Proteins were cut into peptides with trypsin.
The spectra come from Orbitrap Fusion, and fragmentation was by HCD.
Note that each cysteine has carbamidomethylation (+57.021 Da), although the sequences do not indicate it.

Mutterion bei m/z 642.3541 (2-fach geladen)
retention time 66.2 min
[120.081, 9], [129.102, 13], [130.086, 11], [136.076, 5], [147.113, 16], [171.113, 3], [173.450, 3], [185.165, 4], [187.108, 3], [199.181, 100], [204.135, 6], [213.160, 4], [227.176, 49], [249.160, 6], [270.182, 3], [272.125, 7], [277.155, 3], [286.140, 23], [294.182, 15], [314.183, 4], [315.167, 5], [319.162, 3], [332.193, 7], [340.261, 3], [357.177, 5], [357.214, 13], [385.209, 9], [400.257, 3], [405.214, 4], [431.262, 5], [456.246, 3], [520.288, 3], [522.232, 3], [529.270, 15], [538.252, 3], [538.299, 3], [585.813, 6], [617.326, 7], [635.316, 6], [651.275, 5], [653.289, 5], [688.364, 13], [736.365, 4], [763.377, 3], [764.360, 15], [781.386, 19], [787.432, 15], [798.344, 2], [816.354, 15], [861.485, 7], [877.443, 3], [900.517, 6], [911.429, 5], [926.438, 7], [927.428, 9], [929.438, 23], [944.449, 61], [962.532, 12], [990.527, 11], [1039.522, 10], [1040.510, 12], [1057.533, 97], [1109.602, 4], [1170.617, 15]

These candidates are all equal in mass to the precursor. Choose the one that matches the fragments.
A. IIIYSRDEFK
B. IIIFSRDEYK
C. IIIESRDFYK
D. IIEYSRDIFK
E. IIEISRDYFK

IIIYSRDEFK, choice A. The b and y ions that match come to 13 for A, 8 for B, 8 for C, 9 for D and 8 for E.

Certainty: 0.99
Peak identities: {"120.081": "imm(F)", "129.102": "y1-H2O+", "130.086": "y1-NH3+", "136.076": "imm(Y)", "147.113": "y1+", "199.181": "a2+", "227.176": "b2+", "277.155": "y2-NH3+", "294.182": "y2+", "340.261": "b3+", "405.214": "y3-H2O+", "520.288": "int(IYSR)", "522.232": "int(YSRD)", "529.270": "y8++", "538.252": "y4+", "585.813": "y9++", "763.377": "y6-H2O+", "764.360": "y6-NH3+", "781.386": "y6+", "861.485": "b7+", "926.438": "y7-H2O+", "927.428": "y7-NH3+", "944.449": "y7+", "962.532": "a8+", "990.527": "b8+", "1039.522": "y8-H2O+", "1040.510": "y8-NH3+", "1057.533": "y8+", "1170.617": "y9+"}